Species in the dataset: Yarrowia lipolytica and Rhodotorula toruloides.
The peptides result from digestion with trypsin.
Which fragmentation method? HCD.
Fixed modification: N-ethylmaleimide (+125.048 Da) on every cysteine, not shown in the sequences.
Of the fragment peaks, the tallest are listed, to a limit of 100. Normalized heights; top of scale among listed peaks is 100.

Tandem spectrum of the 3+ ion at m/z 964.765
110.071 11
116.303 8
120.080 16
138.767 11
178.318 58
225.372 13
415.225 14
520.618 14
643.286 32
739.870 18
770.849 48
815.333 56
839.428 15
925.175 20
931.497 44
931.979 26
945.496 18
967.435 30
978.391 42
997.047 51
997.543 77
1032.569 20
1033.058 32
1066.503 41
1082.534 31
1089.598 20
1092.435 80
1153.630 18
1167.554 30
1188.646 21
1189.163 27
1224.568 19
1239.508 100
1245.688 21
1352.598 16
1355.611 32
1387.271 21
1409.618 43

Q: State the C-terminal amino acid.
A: K, that is, lysine.

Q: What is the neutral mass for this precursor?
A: Take the m/z, subtract 1.00728, multiply what remains by 3, and you get 2891.273 Da.

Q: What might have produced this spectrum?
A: LSATYHMYVTGMQGLFNYGDCGPNK
Confidence: 0.99

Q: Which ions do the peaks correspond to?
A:
m/z 110.071: imm(H)
m/z 120.080: imm(F)
m/z 415.225: y4
m/z 643.286: y5
m/z 770.849: b14^2
m/z 815.333: y7
m/z 967.435: b8
m/z 978.391: y8
m/z 1066.503: b9
m/z 1092.435: y9
m/z 1167.554: b10
m/z 1224.568: b11
m/z 1239.508: y10
m/z 1352.598: y11
m/z 1355.611: b12
m/z 1409.618: y12

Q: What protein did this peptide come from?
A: Heparinase II/III family protein (Rt10032_c05g2165, A0A511KCP8, Rhodotorula toruloides), residues 442 to 466; the same sequence is also encoded elsewhere (other genes: 3).

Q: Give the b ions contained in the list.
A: b8, b9, b10, b11, b12 and b14.

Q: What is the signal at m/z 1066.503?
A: The annotation at m/z 1066.503 is b9, which stands for the first 9 residues (LSATYHMYV), charge 1+.

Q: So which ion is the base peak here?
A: You are looking at y10 at m/z 1239.508, which corresponds to the last 10 residues (FNYGDCGPNK), charge 1+.